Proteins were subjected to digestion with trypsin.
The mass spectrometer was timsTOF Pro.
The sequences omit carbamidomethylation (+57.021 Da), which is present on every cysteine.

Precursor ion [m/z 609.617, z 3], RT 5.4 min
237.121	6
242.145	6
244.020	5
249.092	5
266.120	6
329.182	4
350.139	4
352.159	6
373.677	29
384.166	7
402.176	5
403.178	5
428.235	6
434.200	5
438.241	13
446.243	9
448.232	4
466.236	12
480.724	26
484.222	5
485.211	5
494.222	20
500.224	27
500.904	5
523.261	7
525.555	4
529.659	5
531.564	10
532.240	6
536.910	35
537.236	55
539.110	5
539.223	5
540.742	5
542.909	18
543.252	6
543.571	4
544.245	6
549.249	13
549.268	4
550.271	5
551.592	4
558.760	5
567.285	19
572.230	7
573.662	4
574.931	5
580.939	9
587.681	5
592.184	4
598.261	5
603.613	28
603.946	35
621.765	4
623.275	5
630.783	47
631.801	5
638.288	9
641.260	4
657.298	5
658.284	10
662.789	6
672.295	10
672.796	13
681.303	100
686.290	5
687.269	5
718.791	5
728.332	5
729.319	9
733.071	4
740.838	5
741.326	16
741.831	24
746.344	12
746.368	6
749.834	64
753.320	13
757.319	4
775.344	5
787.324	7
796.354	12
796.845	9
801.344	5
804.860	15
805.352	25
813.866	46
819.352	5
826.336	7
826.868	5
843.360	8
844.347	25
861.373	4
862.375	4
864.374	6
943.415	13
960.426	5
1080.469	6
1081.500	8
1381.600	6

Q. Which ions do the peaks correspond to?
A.
| m/z | ion |
|---|---|
| 242.145 | internal IQ |
| 266.120 | internal QH |
| 329.182 | b3 |
| 352.159 | internal HVD |
| 373.677 | y6(2+) |
| 384.166 | internal HTY-18 |
| 402.176 | internal HTY |
| 428.235 | y3-18 |
| 434.200 | b7(2+) |
| 438.241 | a4 |
| 446.243 | y3 |
| 466.236 | b4 |
| 480.724 | y8(2+) |
| 500.224 | y12(3+) |
| 532.240 | b9-18(2+) |
| 540.742 | y9-17(2+) |
| 542.909 | y13(3+) |
| 543.252 | y4-18 |
| 544.245 | y4-17 |
| 549.249 | y9(2+) |
| 549.268 | b5-18 |
| 567.285 | b5 |
| 603.613 | p-18(3+) |
| 603.946 | p-17(3+) |
| 630.783 | y10(2+) |
| 657.298 | y5-18 |
| 658.284 | y5-17 |
| 672.295 | y11-18(2+) |
| 672.796 | y11-17(2+) |
| 681.303 | y11(2+) |
| 728.332 | y6-18 |
| 729.319 | y6-17 |
| 740.838 | y12-18(2+) |
| 741.326 | y12-17(2+) |
| 741.831 | y12-17(2+) M+1 |
| 746.344 | y6 |
| 749.834 | y12(2+) |
| 804.860 | y13-18(2+) |
| 805.352 | y13-17(2+) |
| 813.866 | y13(2+) |
| 826.868 | b14(2+) |
| 843.360 | y7-18 |
| 844.347 | y7-17 |
| 861.373 | y7 |
| 862.375 | y7 M+1 |
| 943.415 | y8-17 |
| 1080.469 | y9-17 |
| 1081.500 | b9 |
| 1381.600 | b12 |

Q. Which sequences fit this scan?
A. {"SIQHTYHVDANDRDR": 0.99}